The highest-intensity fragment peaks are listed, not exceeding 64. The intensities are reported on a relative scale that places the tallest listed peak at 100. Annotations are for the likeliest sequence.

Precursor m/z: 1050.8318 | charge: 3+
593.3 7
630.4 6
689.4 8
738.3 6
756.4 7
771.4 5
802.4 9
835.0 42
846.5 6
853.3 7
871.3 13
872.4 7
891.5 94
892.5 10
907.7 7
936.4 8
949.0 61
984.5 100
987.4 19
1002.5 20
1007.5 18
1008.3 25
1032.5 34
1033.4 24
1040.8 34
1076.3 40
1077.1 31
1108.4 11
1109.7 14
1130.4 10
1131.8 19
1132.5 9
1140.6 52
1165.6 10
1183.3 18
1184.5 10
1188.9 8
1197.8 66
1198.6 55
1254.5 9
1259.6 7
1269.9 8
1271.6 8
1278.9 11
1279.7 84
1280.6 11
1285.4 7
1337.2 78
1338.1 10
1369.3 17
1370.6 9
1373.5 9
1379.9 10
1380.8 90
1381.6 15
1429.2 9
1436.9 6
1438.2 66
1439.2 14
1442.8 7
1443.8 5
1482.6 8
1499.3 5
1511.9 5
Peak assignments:
- 593.3: b6
- 630.4: y10 2+
- 689.4: y5
- 802.4: y6
- 835.0: y13 2+
- 871.3: b8
- 872.4: b8 isotope
- 891.5: y14 2+
- 949.0: y15 2+
- 984.5: y16 2+
- 1002.5: y8
- 1008.3: y25 3+
- 1040.8: y17 2+
- 1076.3: y18 2+
- 1130.4: y9
- 1140.6: y19 2+
- 1183.3: b11
- 1188.9: y20-H2O 2+
- 1197.8: y20 2+
- 1254.5: b12
- 1259.6: y10
- 1279.7: y21 2+
- 1337.2: y22 2+
- 1369.3: b13
- 1373.5: y11
- 1380.8: y23 2+
- 1429.2: y24-H2O 2+
- 1438.2: y24 2+
- 1482.6: b14
- 1511.9: y25 2+
Sequence: AGFDSDYDQALADIR(+10.01)ENEQSLLEYLEK(+8.01)
Match confidence: 99%
Modified residues: a heavy SILAC label on R15 and a heavy SILAC label on K27
Calculated mass: 3149.4796 Da
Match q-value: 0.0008
Measured neutral mass: 3149.474 Da
Order not fixed by the main ion series: A1-G2, R15-E16, S20-L21, E23-K27

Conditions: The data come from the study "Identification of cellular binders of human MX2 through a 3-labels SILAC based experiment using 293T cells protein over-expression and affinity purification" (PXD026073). The sample was taken from Homo sapiens. Conditions of this sample: strain: 293T; material: cell lysate; extract: streptavidin affinity purification. Protease: trypsin. The experiment used LTQ Orbitrap Velos as its mass spectrometer. Fragment masses are of low resolution, good to about 0.5 m/z.